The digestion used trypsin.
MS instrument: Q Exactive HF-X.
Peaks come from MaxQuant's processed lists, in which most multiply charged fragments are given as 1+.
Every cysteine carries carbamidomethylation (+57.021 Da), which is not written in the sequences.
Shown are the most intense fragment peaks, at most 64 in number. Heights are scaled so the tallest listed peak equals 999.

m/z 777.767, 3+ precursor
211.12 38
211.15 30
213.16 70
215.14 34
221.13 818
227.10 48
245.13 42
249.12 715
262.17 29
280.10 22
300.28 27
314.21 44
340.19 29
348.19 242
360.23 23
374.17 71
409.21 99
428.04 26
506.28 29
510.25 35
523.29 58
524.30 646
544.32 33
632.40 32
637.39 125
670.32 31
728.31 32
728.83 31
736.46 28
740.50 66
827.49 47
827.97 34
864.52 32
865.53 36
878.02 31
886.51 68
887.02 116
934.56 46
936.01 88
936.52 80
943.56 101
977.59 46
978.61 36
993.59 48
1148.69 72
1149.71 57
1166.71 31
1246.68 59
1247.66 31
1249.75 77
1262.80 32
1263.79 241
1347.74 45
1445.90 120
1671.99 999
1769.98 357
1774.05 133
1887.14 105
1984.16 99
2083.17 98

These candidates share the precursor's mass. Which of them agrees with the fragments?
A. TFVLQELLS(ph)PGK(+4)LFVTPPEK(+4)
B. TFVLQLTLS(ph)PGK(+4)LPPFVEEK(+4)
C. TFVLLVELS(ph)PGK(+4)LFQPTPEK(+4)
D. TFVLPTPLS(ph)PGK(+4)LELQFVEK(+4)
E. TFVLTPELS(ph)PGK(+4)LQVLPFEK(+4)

Which one? E, TFVLTPELS(ph)PGK(+4)LQVLPFEK(+4). In terms of matched b and y ions, the counts are 5 for A, 4 for B, 5 for C, 4 for D and 12 for E.

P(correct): 99%
Ions assigned:
- internal LP, 211.15
- internal VL, 213.16
- internal LT, 215.14
- a2, 221.13
- internal PE, 227.10
- internal PF, 245.13
- b2, 249.12
- y2-18, 262.17
- internal VLT, 314.21
- internal PEL, 340.19
- b3, 348.19
- internal FVL, 360.23
- internal PFE, 374.17
- y4-18, 506.28
- y4, 524.30
- b5-18, 544.32
- y11^2, 632.40
- y5, 637.39
- y6, 736.46
- y14-18^2, 827.97
- y7, 864.52
- y16-98^2, 887.02
- y16^2, 936.01
- y17-98^2, 943.56
- y8, 977.59
- y10-17, 1149.71
- y11, 1263.79
- y13-98, 1445.90
- y15-98, 1671.99
- y15, 1769.98
- y18, 2083.17